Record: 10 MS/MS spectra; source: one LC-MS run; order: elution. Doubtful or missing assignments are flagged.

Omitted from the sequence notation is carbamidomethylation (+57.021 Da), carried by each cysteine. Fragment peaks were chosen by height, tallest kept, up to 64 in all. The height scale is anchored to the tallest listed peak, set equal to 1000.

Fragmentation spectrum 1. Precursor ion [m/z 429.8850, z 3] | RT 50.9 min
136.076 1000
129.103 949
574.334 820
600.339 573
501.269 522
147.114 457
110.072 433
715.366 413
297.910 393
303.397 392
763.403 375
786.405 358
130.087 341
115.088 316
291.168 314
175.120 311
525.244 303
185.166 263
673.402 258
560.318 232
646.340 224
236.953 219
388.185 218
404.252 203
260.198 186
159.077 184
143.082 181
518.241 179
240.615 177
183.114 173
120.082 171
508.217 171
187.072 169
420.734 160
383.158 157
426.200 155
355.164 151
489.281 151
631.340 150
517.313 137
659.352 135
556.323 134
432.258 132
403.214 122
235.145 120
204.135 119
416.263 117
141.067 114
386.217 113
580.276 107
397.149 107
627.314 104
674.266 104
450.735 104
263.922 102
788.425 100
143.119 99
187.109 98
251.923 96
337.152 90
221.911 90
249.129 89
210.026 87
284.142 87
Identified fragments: 110.072 -> imm. H, 129.103 -> y1-H2O+, 130.087 -> y1-NH3+, 136.076 -> imm. Y, 147.114 -> y1+, 291.168 -> y3+, 355.164 -> internal IN[Ammonia-loss]GS, 388.185 -> b4+, 397.149 -> internal DGSH, 450.735 -> b8++, 501.269 -> y5+, 508.217 -> b5-NH3+, 525.244 -> b5+, 580.276 -> y11++, 600.339 -> y6+, 763.403 -> y7+
Potential peptides:
1. KDGSHYVIN[Ammonia-loss]GSK [75%]
2. another sequence or form [25%]

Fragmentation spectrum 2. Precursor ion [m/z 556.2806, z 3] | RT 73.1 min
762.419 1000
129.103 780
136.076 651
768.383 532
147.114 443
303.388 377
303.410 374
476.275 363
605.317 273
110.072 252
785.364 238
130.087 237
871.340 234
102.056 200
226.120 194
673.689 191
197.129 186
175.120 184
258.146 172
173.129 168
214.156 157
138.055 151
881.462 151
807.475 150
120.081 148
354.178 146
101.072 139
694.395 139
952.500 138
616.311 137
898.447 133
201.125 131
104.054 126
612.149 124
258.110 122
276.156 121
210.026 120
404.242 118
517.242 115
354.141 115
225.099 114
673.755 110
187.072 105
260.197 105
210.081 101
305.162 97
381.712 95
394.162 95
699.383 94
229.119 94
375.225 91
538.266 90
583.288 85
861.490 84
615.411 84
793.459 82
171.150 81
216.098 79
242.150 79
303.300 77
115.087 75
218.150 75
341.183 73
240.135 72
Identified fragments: 102.056 -> imm. E, 104.054 -> imm. M, 110.072 -> imm. H, 129.103 -> y1-H2O+, 130.087 -> y1-NH3+, 136.076 -> imm. Y, 147.114 -> y1+, 258.146 -> y2-H2O+, 276.156 -> y2+, 354.141 -> internal SHE, 375.225 -> y3+, 394.162 -> internal YET, 476.275 -> y4+, 583.288 -> b5+, 605.317 -> y5+, 768.383 -> y6+, 785.364 -> b7+, 881.462 -> y7+, 898.447 -> b8+, 952.500 -> y8+
Potential peptides:
1. TKSHEMALYETVEK via the M+1 peak [99%]

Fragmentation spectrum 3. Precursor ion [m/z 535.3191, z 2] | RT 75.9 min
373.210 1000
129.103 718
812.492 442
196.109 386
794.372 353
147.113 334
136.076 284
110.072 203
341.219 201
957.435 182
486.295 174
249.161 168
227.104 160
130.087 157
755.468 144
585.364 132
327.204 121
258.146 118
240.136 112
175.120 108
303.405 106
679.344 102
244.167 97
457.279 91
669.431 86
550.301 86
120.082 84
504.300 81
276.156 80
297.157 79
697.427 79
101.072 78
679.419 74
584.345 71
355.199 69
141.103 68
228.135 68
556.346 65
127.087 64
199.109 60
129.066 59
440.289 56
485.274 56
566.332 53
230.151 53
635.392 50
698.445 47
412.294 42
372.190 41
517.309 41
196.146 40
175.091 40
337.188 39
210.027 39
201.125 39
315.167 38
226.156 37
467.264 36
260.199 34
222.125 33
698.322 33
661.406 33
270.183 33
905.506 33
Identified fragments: 129.103 -> y1-H2O+, 130.087 -> y1-NH3+, 147.113 -> y1+, 199.109 -> internal PE-CO, 227.104 -> internal PE, 228.135 -> internal GGI, 230.151 -> a2+, 240.136 -> b2-H2O+, 258.146 -> b2+, 270.183 -> internal GIV, 276.156 -> y2+, 297.157 -> b3-H2O+, 315.167 -> b3+, 327.204 -> internal GGIV, 355.199 -> y3-H2O+, 372.190 -> b4+, 373.210 -> y3+, 457.279 -> a5+, 467.264 -> b5-H2O+, 485.274 -> b5+, 486.295 -> y4+, 556.346 -> a6+, 566.332 -> b6-H2O+, 584.345 -> b6+, 585.364 -> y5+, 669.431 -> a7+, 679.419 -> b7-H2O+, 697.427 -> b7+, 698.445 -> y6+, 755.468 -> y7+, 812.492 -> y8+, 905.506 -> b9-H2O+
Potential peptides:
1. [Formyl]-TKGGIVLPEK [90%]

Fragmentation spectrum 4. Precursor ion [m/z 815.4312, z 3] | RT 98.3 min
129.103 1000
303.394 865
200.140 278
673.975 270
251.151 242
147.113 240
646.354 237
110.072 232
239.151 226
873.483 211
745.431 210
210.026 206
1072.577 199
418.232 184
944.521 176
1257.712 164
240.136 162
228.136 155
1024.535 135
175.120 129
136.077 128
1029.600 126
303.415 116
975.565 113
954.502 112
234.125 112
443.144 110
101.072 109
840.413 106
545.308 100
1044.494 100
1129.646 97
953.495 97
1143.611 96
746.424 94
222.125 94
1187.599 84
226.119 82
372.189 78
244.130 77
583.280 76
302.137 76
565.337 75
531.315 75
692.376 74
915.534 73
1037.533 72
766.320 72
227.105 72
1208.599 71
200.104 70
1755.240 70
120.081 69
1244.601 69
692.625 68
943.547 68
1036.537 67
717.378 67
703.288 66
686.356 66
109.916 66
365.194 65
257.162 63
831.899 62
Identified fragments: 101.072 -> imm. Q, 120.081 -> imm. F, 175.120 -> y1+, 239.151 -> b2-H2O+, 240.136 -> b2-NH3+, 257.162 -> b2+, 545.308 -> y5+, 646.354 -> y6+, 686.356 -> b13++, 745.431 -> y7+, 873.483 -> y8+, 944.521 -> y9+, 1036.537 -> y20-H2O++, 1072.577 -> y10+, 1143.611 -> y11+
Potential peptides:
1. KQPELGKDDAFAAQAQVTAIADR via the M+1 peak [90%]

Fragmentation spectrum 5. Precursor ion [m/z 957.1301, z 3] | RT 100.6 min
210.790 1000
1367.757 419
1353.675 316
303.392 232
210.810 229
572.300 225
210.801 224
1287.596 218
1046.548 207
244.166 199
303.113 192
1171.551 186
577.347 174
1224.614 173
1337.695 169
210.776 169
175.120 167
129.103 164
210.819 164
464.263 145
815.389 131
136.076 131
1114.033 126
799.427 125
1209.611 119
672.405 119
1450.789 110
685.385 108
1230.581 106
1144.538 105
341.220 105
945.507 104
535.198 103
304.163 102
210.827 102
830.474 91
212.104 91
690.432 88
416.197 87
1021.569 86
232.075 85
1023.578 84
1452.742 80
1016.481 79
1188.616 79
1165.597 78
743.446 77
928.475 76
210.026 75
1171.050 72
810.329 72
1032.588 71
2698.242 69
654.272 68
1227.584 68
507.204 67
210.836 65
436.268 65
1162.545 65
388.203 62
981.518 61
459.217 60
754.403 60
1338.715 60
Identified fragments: 136.076 -> imm. Y, 175.120 -> y1+, 303.113 -> internal ACA, 341.220 -> internal ILN, 416.197 -> internal ACAI, 459.217 -> b4+, 572.300 -> b5+, 672.405 -> y6+, 685.385 -> b6+, 743.446 -> y7+, 799.427 -> b7+, 830.474 -> y8+, 928.475 -> y9-NH3+, 945.507 -> y9+, 1016.481 -> b9+, 1046.548 -> y10+, 1144.538 -> b10+, 1209.611 -> y11+, 1353.675 -> y13+, 1452.742 -> y14+
Potential peptides:
1. RACAILNGCQGQSVGSYTDSAGLEVVR via the M+1 peak [55%]
2. RACAILNGCQGQ[Deamidated]SVGSYTDSAGLEVVR [40%]

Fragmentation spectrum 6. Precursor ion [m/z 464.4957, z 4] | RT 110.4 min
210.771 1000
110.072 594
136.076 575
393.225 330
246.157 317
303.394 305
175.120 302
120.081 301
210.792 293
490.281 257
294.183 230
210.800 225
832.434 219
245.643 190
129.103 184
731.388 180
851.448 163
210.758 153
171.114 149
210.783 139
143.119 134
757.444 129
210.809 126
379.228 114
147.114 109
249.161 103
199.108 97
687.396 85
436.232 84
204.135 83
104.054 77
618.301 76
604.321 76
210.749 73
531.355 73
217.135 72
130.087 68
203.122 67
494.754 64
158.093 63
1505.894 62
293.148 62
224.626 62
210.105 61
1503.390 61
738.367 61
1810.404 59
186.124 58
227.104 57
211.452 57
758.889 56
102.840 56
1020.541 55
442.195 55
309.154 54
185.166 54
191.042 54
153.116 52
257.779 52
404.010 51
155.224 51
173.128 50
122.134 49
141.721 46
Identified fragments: 104.054 -> imm. M, 110.072 -> imm. H, 120.081 -> imm. F, 136.076 -> imm. Y, 158.093 -> y1-NH3+, 175.120 -> y1+, 203.122 -> a2+, 245.643 -> y4++, 246.157 -> y2+, 393.225 -> y3+, 490.281 -> y4+, 494.754 -> b8++, 604.321 -> y5+, 738.367 -> b6+, 851.448 -> b7+
Potential peptides:
1. MVHQEILHYVNPFAR via the M+1 peak [99%]

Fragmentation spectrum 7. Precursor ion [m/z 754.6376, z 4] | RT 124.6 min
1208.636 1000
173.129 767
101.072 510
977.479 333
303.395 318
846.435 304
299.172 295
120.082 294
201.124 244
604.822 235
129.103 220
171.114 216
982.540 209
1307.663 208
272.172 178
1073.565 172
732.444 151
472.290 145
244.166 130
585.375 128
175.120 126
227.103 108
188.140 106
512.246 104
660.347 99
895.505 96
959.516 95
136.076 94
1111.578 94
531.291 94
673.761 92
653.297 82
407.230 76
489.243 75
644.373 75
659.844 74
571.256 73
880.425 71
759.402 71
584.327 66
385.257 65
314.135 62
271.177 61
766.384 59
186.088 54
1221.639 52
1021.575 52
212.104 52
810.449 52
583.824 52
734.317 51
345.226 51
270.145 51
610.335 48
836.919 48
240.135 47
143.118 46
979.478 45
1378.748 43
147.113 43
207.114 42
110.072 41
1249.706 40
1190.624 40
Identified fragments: 101.072 -> imm. Q, 110.072 -> imm. H, 120.082 -> imm. F, 129.103 -> y1-H2O+, 136.076 -> imm. Y, 147.113 -> y1+, 173.129 -> a2+, 201.124 -> b2+, 244.166 -> y2+, 407.230 -> y3+, 489.243 -> y8++, 571.256 -> internal PNIMD, 610.335 -> internal PQRLD, 653.297 -> y5+, 734.317 -> internal PNIMDY, 766.384 -> y6+, 810.449 -> b7+, 880.425 -> y7+, 977.479 -> y8+
Potential peptides:
1. SIPQRLDHIDKETLENFPNIMDYPK via the M+2 peak [85%]
2. another sequence or form [15%]

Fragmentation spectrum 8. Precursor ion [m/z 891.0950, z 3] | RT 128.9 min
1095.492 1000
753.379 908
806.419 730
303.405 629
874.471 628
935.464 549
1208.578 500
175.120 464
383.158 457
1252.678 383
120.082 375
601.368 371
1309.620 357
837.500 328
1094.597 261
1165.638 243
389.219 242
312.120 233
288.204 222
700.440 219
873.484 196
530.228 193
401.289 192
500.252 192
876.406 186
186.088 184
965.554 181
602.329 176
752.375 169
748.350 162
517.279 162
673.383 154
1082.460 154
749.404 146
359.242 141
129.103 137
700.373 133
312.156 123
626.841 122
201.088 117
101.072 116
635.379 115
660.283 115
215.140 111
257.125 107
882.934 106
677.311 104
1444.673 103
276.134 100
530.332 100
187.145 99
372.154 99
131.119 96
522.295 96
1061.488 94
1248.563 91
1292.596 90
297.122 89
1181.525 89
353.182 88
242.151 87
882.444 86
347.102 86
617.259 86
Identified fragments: 101.072 -> a1+, 120.082 -> imm. F, 175.120 -> y1+, 186.088 -> internal QG, 187.145 -> internal LT-CO, 201.088 -> internal EA, 215.140 -> internal LT, 242.151 -> internal IQ, 257.125 -> internal AQG, 276.134 -> b2+, 288.204 -> y2+, 347.102 -> internal CEG, 359.242 -> y3+, 372.154 -> internal GQAD, 389.219 -> b3+, 500.252 -> b4-NH3+, 517.279 -> b4+, 602.329 -> y5+, 660.283 -> b5-NH3+, 677.311 -> b5+, 748.350 -> b6+, 749.404 -> y6+, 806.419 -> y7+, 876.406 -> b7+, 935.464 -> y8+, 1061.488 -> b9+, 1095.492 -> y9+, 1208.578 -> y10+, 1292.596 -> y11-NH3+, 1309.620 -> y11+
Potential peptides:
1. QFIQCAQGQADLTLCEGFNEALR via the M+2 peak [99%]

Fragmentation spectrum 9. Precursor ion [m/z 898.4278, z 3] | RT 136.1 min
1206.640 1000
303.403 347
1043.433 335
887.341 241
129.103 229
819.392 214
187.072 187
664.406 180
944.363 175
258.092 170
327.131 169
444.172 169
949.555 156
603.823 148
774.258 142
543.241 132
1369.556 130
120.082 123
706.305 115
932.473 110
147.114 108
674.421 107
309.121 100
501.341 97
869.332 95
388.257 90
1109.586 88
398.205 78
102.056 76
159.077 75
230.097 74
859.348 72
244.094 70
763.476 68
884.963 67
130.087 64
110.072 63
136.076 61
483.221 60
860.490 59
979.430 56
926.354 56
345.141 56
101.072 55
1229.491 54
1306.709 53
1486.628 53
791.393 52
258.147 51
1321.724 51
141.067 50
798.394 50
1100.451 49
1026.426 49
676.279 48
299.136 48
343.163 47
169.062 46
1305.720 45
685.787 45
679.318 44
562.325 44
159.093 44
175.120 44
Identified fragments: 101.072 -> imm. Q, 102.056 -> a1+, 110.072 -> imm. H, 129.103 -> y1-H2O+, 130.087 -> y1-NH3+, 136.076 -> imm. Y, 141.067 -> internal GT-H2O, 147.114 -> y1+, 159.077 -> internal GT, 159.093 -> imm. W, 169.062 -> internal GE-H2O, 187.072 -> internal GE, 230.097 -> internal PC-CO, 244.094 -> internal GEG, 258.092 -> internal PC, 258.147 -> y2-NH3+, 343.163 -> internal GVGE, 345.141 -> internal GEGT, 388.257 -> y3+, 444.172 -> b7++, 501.341 -> y4+, 543.241 -> internal VPCW, 603.823 -> y9++, 664.406 -> y5+, 706.305 -> internal PCWVY, 763.476 -> y6+, 774.258 -> b6+, 819.392 -> internal PCWVYL, 859.348 -> a7+, 869.332 -> b7-H2O+, 887.341 -> b7+, 926.354 -> b8-H2O+, 944.363 -> b8+, 949.555 -> y7+, 979.430 -> b9-CH4SO+, 1043.433 -> b9+, 1100.451 -> b10+, 1109.586 -> y8+, 1206.640 -> y9+, 1229.491 -> b11+, 1369.556 -> b13-H2O+, 1486.628 -> b14+
Potential peptides:
1. EMHDM[Oxidation]NIGVGEGTVPCWVYLLQK via the M+1 peak [60%]
2. EM[Oxidation]HDMNIGVGEGTVPCWVYLLQK via the M+1 peak [40%]

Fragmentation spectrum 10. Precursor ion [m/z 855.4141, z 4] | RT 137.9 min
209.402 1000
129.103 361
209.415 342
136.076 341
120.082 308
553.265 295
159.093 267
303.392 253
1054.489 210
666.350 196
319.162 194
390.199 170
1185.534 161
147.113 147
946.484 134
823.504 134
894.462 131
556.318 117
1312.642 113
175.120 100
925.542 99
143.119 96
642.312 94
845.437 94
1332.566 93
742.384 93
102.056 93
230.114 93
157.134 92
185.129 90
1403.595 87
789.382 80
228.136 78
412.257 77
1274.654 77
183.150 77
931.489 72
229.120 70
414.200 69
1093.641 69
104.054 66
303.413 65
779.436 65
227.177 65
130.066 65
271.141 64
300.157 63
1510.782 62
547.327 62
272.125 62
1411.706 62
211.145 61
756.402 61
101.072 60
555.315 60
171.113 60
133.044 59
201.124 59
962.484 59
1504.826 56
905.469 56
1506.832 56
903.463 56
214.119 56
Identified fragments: 101.072 -> imm. Q, 102.056 -> imm. E, 104.054 -> imm. M, 129.103 -> y1-H2O+, 133.044 -> imm. C(cam), 136.076 -> imm. Y, 147.113 -> y1+, 228.136 -> b4++, 230.114 -> b2+, 271.141 -> internal VNG, 319.162 -> y3+, 390.199 -> y4+, 412.257 -> b8++, 547.327 -> b11++, 553.265 -> y5+, 666.350 -> y6+, 779.436 -> y7+, 823.504 -> b8+, 894.462 -> y8+, 1054.489 -> y9+, 1093.641 -> b11+, 1185.534 -> y10+, 1332.566 -> y11+, 1403.595 -> y12+
Potential peptides:
1. TQKPIIAAVNGYALGGGCELAM[Oxidation]MCDIIYAGDK via the M+2 peak [45%]
2. TQKPIIAAVN[Deamidated]GYALGGGCELAM[Oxidation]MCDIIYAGDK via the M+1 peak [45%]

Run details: The sample derives from Drosophila melanogaster. Digestion of the proteins employed trypsin. Fragmentation was carried out by HCD.